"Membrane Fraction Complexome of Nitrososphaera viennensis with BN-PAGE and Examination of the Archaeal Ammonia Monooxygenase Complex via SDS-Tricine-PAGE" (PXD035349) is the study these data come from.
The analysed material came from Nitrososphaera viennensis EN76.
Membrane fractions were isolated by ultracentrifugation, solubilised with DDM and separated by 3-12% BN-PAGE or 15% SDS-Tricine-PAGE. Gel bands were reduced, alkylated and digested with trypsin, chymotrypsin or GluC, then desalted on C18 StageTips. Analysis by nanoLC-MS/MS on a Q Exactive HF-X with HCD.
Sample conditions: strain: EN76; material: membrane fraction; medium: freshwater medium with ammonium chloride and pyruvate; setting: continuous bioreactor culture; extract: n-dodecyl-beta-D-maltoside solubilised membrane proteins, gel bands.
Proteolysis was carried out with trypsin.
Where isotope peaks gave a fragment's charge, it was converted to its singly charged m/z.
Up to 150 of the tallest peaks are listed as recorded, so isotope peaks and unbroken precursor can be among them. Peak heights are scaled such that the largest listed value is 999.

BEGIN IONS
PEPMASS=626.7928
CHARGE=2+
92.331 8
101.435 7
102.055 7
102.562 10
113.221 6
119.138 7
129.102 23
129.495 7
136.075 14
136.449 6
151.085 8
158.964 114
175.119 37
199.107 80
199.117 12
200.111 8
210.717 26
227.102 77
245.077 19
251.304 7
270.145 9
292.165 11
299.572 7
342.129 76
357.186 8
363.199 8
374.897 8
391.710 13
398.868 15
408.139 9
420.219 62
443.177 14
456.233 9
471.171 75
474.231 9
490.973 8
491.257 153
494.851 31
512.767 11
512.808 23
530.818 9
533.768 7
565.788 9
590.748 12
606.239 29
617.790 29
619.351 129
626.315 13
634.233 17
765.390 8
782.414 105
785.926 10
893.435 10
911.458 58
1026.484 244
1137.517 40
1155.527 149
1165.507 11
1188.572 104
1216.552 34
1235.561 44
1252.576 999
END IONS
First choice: PEDEYKAGTSR (prob. 0.99)
Explained intensity: 80%; Backbone bonds with an ion: 9 of 10; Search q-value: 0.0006; From protein: ABC uptake transporter, substrate-binding protein (NVIE_024150, A0A060HND3); Species: Nitrososphaera viennensis; Specificity: one end was not made by the enzyme
Assigned peaks: 102.06 imm(E), 136.08 imm(Y), 175.12 y1, 199.11 a2, 200.11 a2 iso1, 227.10 b2, 245.08 internal ED, 292.17 internal YK, 342.13 b3, 363.20 y3, 391.71 y7 2+, 408.14 internal DEY, 420.22 y4, 443.18 a4, 456.23 y8 2+, 471.17 b4, 474.23 y5-NH3, 491.26 y5, 606.24 a5, 617.79 p-H2O 2+, 619.35 y6, 634.23 b5, 765.39 y7-NH3, 782.41 y7, 911.46 y8, 1026.48 y9, 1137.52 y10-H2O, 1155.53 y10, 1252.58 p